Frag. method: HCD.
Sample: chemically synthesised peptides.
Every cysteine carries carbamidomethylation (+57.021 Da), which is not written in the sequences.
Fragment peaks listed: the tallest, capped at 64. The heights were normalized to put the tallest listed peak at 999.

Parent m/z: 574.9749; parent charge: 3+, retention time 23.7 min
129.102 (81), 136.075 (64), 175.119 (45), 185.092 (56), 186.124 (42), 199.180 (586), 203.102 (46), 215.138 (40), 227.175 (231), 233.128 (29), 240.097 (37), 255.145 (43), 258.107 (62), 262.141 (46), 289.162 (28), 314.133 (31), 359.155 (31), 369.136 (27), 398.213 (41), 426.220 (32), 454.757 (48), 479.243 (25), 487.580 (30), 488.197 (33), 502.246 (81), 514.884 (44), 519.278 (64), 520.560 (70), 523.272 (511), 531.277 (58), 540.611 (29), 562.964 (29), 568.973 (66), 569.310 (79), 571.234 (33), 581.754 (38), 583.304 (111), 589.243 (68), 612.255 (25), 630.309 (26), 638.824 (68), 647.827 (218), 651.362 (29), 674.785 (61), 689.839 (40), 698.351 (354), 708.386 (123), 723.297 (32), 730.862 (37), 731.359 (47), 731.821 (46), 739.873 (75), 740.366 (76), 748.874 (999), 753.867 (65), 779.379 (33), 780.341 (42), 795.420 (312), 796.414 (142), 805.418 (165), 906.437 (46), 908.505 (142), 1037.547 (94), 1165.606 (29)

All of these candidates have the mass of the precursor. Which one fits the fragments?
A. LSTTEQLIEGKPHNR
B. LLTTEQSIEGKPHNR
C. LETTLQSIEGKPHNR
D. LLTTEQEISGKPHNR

D. Matched b and y ions stand at 8 for A, 16 for B, 12 for C and 20 for D.

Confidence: confident, 99%
Marked peaks:
175.119 → y1
289.162 → y2
426.220 → y3
523.272 → y4
262.141 → y4²⁺
651.362 → y5
708.386 → y6
795.420 → y7
398.213 → y7²⁺
908.505 → y8
454.757 → y8²⁺
1037.547 → y9
519.278 → y9²⁺
1165.606 → y10
583.304 → y10²⁺
647.827 → y11²⁺
698.351 → y12²⁺
748.874 → y13²⁺
805.418 → y14²⁺
227.175 → b2
638.824 → y11-H2O²⁺
689.839 → y12-NH3²⁺
739.873 → y13-H2O²⁺
740.366 → y13-NH3²⁺
796.414 → y14-H2O²⁺
199.180 → a2
568.973 → precursor-H2O³⁺
185.092 → TT-H2O internal
186.124 → GK internal
203.102 → TT internal
215.138 → LT internal
240.097 → EQ-H2O internal
258.107 → EQ internal
359.155 → TEQ internal
488.197 → TEQE internal
569.310 → precursor-H2O³⁺ 13C